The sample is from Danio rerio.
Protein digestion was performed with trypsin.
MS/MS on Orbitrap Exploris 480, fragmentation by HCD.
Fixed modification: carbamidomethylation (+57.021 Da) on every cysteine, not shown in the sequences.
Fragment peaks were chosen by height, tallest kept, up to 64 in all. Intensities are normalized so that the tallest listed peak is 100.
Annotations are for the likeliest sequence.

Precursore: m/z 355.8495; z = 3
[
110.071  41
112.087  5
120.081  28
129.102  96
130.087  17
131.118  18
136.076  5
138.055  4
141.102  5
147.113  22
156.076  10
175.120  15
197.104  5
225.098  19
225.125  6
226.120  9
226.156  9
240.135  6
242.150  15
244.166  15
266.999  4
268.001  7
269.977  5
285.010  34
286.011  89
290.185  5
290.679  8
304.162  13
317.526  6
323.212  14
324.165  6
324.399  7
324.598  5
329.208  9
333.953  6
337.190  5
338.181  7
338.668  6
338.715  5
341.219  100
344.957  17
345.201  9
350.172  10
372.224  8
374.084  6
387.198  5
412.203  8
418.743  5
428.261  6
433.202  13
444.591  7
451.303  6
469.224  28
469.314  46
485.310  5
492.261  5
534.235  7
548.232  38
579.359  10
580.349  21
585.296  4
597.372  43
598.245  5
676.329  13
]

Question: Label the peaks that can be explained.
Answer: y1 +R = 175.120, y2 +E = 304.162, y3 +E = 433.202, y4 +D = 548.232, y5 +K = 676.329, y5 2+ = 338.668, y6 2+ +F = 412.203, y8 2+ +GG = 469.224, b3-NH3 = 226.120, precursor-NH3 3+ = 350.172, immonium R-NH3 = 112.087, immonium F = 120.081

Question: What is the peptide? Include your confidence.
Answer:
  KGGFKDEER 0.99

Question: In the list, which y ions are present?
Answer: y1, y2, y3, y4, y5, y6 and y8.